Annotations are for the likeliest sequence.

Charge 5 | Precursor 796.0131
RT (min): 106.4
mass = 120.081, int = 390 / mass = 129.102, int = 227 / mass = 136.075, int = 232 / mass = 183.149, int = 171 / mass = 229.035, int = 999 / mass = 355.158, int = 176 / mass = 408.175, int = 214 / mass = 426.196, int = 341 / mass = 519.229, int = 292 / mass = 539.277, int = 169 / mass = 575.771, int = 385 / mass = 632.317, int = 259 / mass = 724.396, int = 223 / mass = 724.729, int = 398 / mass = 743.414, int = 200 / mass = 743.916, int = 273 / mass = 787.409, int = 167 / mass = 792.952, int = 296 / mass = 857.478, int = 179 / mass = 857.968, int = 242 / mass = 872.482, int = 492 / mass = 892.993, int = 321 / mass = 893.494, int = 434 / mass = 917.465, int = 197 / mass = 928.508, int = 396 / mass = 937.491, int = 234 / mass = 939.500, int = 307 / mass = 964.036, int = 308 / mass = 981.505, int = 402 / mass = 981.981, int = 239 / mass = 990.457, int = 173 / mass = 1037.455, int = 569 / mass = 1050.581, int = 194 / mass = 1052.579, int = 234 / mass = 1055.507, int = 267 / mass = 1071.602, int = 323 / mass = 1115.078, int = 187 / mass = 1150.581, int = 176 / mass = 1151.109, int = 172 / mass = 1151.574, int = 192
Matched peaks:
- b9, 1037.455
- y8, 872.482
- y17²⁺ iso1, 893.494
- y18²⁺, 928.508
- b10²⁺, 575.771
- y10, 1071.602
- y17²⁺, 892.993
- y19²⁺, 964.036
- y15²⁺, 792.952
- b9²⁺, 519.229
- y14²⁺ iso1, 743.916
- b11²⁺, 632.317
- y14²⁺, 743.414
- y22²⁺, 1115.078
- y16²⁺, 857.478
Potential peptides:
1. QVHDEEVAELLATLQASSQAAAEVDVTVAKPDLTSALR | probable
Molecular formula: C170H283N47O62 | Share of listed intensity explained: 42% | Bond coverage: 12 of 37 | Taxon: Homo sapiens

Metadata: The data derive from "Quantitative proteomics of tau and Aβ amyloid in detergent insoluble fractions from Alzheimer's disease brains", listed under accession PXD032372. Source organism: Homo sapiens. Recorded for this sample: material: frontal cortex; clinical group: Alzheimer's disease. Digested with trypsin. Spectra were recorded on Orbitrap Eclipse using HCD fragmentation.